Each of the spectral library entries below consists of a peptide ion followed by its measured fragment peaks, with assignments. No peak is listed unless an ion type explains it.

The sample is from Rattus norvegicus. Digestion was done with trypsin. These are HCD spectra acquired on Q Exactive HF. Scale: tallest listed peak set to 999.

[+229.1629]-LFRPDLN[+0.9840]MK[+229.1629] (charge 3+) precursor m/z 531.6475
120.081	252	immonium F
230.171	579	cleaved tag
315.259	58	a1
323.716	105	b3++
343.255	164	b1
376.276	999	y1
429.758	454	b5++
490.322	204	b2
507.318	364	y2
543.810	229	b7++
622.344	151	y3
629.393	186	b3-NH3
718.405	433	y4-NH3
735.426	228	y4
841.479	107	b5-NH3
947.511	91	y6
Chance of being right: 99%

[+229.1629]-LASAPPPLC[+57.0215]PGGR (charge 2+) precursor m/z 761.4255
175.119	217	y1
230.170	999	cleaved tag
315.259	194	a1
343.255	425	b1
369.188	105	y4-NH3
386.214	116	y4
414.293	265	b2
473.331	207	a3
501.323	369	b3
544.367	143	a4
554.351	107	b4-H2O
572.362	698	b4
669.418	94	b5
752.912	112	parent-NH3++
753.419	119	parent-NH3++ iso1
853.441	119	y8
950.489	752	y9
1021.533	137	y10
1108.555	194	y11
1179.599	278	y12
Chance of being right: 99%

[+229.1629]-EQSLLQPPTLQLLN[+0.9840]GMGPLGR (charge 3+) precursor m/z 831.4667
101.072	75	immonium Q
175.119	82	y1
199.109	29	internal-PT
230.171	82	cleaved tag
232.141	47	y2
242.151	75	internal-LQ
278.149	84	internal-PPT-H2O
296.160	106	internal-PPT
409.246	66	internal-PPTL
487.269	40	b2
499.299	73	y5
537.305	218	internal-PPTLQ
556.295	39	b3-H2O
574.303	117	b3
630.338	41	y6
650.391	106	internal-PPTLQL
773.924	34	y15-H2O++
774.428	38	y15-H2O++ iso1
774.924	41	y15-H2O++ iso2
782.931	401	y15++
800.474	398	b5
802.387	355	y8
900.537	89	a6
915.473	268	y9
928.532	999	b6
1028.560	112	y10
1156.624	80	y11
1269.694	33	y12
1467.789	38	y14
1564.855	90	y15
Chance of being right: 99%

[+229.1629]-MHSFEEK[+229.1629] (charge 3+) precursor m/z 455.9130
102.056	110	immonium E
110.072	590	immonium H
120.081	938	immonium F
207.113	365	internal-SF-CO
230.171	717	cleaved tag
235.109	105	internal-SF
249.639	495	b2++
277.119	72	internal-FE
284.149	347	b3-H2O++
293.154	547	b3++
333.217	92	a1
357.683	118	b4-H2O++
361.211	398	b1
366.690	71	b4++
376.276	999	y1
431.212	99	b5++
449.909	194	parent-H2O+++
470.277	148	a2
487.308	179	y2-H2O
498.270	530	b2
505.318	902	y2
567.289	190	b3-H2O
585.301	349	b3
616.353	270	y3-H2O
634.363	859	y3
781.429	210	y4
868.458	68	y5
Chance of being right: 99%

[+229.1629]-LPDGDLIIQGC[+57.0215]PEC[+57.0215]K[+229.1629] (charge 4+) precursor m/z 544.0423
101.071	165	immonium Q
102.055	385	immonium E
133.043	257	immonium C(cam)
230.171	526	cleaved tag
299.173	145	internal-IQG
343.254	354	b1
346.120	118	internal-QGC[+57.0215]
376.276	940	y1
381.704	349	y4++
385.136	85	internal-PDGD
459.202	82	internal-IQGC[+57.0215]
536.308	935	y2
555.331	172	b3
612.357	78	b4
647.345	88	y3-H2O
665.352	127	y3
727.384	999	b5
762.404	715	y4
840.468	737	b6
953.552	260	b7
979.460	198	y6
Chance of being right: 99%

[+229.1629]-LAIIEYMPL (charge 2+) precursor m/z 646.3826
102.055	47	immonium E
104.053	119	immonium M
136.076	253	immonium Y
227.176	13	internal-II
229.155	999	y2
230.170	62	cleaved tag
315.260	17	a1
343.254	55	b1
414.294	104	b2
527.376	171	b3
640.460	143	b4
741.507	25	a5
769.504	503	b5
904.568	67	a6
932.568	302	b6
1035.611	25	a7
1063.605	84	b7
Chance of being right: 99%